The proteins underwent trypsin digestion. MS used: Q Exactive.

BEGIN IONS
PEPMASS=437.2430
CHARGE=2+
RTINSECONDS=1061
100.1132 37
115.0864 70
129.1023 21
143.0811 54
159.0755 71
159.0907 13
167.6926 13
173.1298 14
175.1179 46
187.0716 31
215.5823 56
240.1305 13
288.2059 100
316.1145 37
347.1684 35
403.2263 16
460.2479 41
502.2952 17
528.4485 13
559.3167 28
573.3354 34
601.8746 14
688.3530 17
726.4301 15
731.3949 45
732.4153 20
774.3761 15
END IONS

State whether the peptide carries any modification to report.
None to report.

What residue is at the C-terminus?
Arginine, written R.

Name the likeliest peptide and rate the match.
{"AAGTAVDLR": 0.99}

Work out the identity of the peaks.
115.0864 -> a2, 143.0811 -> b2, 159.0755 -> GT internal, 175.1179 -> y1, 288.2059 -> y2, 403.2263 -> y3, 502.2952 -> y4, 573.3354 -> y5, 731.3949 -> y7

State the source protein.
Carboxylic ester hydrolase LipN (lipN, P95125), residues 331 to 339.

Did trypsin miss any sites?
The peptide contains none.

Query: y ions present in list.
y1, y2, y3, y4, y5 and y7.